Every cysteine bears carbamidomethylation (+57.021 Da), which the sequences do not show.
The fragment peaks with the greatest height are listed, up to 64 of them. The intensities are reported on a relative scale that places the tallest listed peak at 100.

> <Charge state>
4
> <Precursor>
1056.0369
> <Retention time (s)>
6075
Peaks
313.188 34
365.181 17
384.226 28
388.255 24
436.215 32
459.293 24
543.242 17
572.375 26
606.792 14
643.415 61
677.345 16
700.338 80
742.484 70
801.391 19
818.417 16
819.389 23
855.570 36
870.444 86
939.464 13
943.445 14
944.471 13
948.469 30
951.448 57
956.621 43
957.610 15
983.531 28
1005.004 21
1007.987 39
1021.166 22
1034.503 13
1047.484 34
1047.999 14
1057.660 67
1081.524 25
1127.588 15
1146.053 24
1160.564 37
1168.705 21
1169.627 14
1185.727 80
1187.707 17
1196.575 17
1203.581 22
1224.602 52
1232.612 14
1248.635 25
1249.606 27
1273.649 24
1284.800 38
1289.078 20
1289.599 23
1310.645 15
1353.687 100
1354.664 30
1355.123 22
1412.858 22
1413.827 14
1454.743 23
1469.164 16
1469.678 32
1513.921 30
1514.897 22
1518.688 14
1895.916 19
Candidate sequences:
1. AIQAYGMKPHDIFEANDLFEN[Deamidated]GNMTQVQTTLVALAGLAK	75%
2. AIQAYGMKPHDIFEANDLFENGN[Deamidated]MTQVQTTLVALAGLAK	15%
The site of the modification is ambiguous.
Peak assignments for the first candidate:
388.255	y4
459.293	y5
572.375	y6
643.415	y7
742.484	y8
855.570	y9
956.621	y10
1057.660	y11
1185.727	y12
1284.800	y13
1412.858	y14
1513.921	y15
1310.645	y25^2+
313.188	b3
384.226	b4
606.792	b11^2+
801.391	b14^2+
951.448	b17^2+
1007.987	b18^2+
1081.524	b19^2+
1146.053	b20^2+
1289.078	b23^2+
1469.164	b26^2+
1518.688	b27^2+
1160.564	b31^3+
1168.705	y12-17
1454.743	b13-18
1469.678	b26^2+ 13C

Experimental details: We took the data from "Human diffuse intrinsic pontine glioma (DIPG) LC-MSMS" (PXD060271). The sample was sourced from Homo sapiens. enzyme=trypsin. Instrument and fragmentation method: Q Exactive HF, HCD.